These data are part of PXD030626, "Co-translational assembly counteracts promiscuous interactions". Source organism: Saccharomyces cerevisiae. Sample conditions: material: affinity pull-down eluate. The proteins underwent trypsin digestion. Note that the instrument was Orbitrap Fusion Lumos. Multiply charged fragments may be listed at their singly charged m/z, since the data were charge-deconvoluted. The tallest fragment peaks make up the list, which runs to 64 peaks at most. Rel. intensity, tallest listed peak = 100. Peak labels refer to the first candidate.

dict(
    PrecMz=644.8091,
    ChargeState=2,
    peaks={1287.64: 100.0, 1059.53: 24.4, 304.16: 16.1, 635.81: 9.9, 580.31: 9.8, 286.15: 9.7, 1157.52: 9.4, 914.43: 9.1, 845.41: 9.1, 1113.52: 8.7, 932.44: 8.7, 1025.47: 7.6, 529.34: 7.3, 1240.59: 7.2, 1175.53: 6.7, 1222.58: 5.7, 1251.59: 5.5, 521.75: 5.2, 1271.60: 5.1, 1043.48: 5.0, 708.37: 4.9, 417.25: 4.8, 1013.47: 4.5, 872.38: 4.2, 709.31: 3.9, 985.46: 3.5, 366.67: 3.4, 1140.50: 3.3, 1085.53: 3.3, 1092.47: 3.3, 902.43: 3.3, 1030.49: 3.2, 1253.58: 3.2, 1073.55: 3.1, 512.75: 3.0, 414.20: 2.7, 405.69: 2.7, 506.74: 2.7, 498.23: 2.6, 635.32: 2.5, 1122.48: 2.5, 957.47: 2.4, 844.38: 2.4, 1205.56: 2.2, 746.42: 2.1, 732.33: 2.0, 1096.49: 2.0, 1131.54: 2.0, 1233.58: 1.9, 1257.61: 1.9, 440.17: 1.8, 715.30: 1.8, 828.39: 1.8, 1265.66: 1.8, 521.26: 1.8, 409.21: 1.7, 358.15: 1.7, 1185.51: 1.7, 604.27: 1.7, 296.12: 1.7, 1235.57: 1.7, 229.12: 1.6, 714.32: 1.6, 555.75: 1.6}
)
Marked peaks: -
Sequences that fit: no reliable match